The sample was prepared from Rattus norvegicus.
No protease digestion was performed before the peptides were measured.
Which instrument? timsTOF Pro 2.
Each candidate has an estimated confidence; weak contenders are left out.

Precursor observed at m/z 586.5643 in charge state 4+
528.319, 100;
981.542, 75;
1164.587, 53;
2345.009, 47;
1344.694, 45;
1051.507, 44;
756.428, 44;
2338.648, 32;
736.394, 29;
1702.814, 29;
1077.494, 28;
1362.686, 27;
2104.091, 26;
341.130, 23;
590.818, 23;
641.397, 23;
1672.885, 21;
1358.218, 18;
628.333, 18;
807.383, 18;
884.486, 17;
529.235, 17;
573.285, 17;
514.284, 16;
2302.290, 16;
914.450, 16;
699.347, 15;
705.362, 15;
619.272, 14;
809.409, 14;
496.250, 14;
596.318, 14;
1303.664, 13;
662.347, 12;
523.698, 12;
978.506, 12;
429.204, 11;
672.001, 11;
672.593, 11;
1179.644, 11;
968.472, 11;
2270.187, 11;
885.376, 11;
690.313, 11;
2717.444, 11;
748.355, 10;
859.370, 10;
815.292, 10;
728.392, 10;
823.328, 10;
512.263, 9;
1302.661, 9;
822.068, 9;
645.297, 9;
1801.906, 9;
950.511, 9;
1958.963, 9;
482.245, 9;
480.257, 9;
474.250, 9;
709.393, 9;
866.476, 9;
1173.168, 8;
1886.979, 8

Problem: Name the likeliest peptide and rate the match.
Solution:
1. ADKNLVTGDHIPTPQDLPQRK, secure

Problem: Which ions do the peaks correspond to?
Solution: 528.32 (y4), 641.40 (y5 +L), 756.43 (y6 +D), 884.49 (y7 +Q), 981.54 (y8 +P), 1179.64 (y10 +PT), 429.20 (b4), 914.45 (b9), 1051.51 (b10 +H), 1164.59 (b11 +I), 1362.69 (b13 +PT), 1702.81 (b16 +PQD), 866.48 (y7-H2O)